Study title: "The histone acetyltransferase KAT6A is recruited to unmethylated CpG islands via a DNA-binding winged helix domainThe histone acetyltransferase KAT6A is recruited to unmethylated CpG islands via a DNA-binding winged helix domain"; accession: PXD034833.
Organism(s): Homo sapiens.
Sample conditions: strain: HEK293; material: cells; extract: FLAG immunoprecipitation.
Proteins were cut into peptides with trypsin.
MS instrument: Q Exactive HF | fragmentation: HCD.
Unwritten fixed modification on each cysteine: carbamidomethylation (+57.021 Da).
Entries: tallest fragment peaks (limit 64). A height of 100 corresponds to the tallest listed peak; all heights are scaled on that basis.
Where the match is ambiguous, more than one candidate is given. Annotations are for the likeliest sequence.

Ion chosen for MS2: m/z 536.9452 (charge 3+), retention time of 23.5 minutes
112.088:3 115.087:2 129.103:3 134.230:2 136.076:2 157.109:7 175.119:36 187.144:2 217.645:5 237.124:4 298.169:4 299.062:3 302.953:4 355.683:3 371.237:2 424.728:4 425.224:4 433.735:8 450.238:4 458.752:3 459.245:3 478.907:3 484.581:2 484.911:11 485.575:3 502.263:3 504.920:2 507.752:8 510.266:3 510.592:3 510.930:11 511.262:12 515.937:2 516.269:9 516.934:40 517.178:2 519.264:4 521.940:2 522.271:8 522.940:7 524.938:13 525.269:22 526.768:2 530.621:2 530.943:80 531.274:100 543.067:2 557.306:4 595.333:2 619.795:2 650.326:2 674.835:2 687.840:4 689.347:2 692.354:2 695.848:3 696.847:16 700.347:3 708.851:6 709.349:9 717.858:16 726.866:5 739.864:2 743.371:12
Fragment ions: {"p-NH3^3+": 531.274, "p-H2O^3+": 530.943, "y1": 175.119, "b12^2+": 717.858, "b7": 743.371, "b12-NH3^2+": 709.349, "y6^2+": 433.735, "b9^2+": 507.752, "y1-H2O": 157.109, "b12-H2O^2+": 708.851, "b5": 557.306, "y6-NH3^2+": 425.224, "b8^2+": 450.238, "y6-H2O^2+": 424.728, "y4^2+": 298.169, "imm R-NH3": 112.088, "y5^2+": 355.683, "b3": 371.237, "y4": 595.333, "y5-H2O": 692.354, "y12-NH3^2+": 739.864, "y10^2+": 619.795, "y8^2+": 526.768, "imm Y": 136.076, "a2": 187.144}
Match: LTRGEADRDTYRR
Probability: 0.99
Molecular formula: C65H109N25O23; Calculated monoisotopic mass: 1607.8128 Da; Cleavages seen: 6 of 12; Protein's organism: Homo sapiens; Measured neutral mass: 1607.814 Da; Stretches of unproven order: L1-R3, G4-E5, A6-D7, T10-R12